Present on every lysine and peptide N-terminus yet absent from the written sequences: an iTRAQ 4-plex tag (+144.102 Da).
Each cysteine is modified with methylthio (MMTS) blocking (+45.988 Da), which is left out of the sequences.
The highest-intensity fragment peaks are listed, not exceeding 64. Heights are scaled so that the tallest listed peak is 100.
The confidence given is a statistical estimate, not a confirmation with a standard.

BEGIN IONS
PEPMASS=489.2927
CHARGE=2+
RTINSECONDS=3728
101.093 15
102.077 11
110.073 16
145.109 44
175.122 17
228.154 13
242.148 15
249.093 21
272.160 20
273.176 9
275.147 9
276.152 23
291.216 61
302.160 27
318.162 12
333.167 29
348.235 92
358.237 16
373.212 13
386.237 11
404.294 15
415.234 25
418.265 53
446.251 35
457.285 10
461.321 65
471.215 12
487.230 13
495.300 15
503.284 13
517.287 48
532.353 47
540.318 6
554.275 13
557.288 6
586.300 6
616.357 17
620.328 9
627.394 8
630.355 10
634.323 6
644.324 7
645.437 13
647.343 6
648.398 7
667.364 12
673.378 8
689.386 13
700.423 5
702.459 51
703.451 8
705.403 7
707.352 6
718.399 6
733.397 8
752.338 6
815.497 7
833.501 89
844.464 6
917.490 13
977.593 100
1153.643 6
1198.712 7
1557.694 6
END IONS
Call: MGIALGK 0.90
Mods: only the fixed ones | Molecular formula: C38[13C]6H80N10[15N]2O10S | Bonds covered: 6 of 6 | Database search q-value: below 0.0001 | Protein match: Elongation factor G (fusA, B5ELX6) | Taxon: Acidithiobacillus ferrooxidans | Observed mass: 976.571 Da | Order not fixed by the main ion series: none
Fragment matches:
* 291.22 = y1+
* 348.24 = y2+
* 461.32 = y3+
* 532.35 = y4+
* 645.44 = y5+
* 702.46 = y6+
* 276.15 = b1+
* 333.17 = b2+
* 446.25 = b3+
* 517.29 = b4+
* 418.27 = a3+
* 977.59 = precursor+
* 242.15 = int GIA
* 145.11 = intact tag

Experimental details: Sample origin: Acidithiobacillus ferrooxidans ATCC 53993. Recorded for this sample: strain: ATCC 53993; material: cells; itraq mix: control (114), adapted to 100 mM CdSO4 (115), 60 min shock in 75 mM CdSO4 (116). Digestion: trypsin. The instrument was TripleTOF 5600.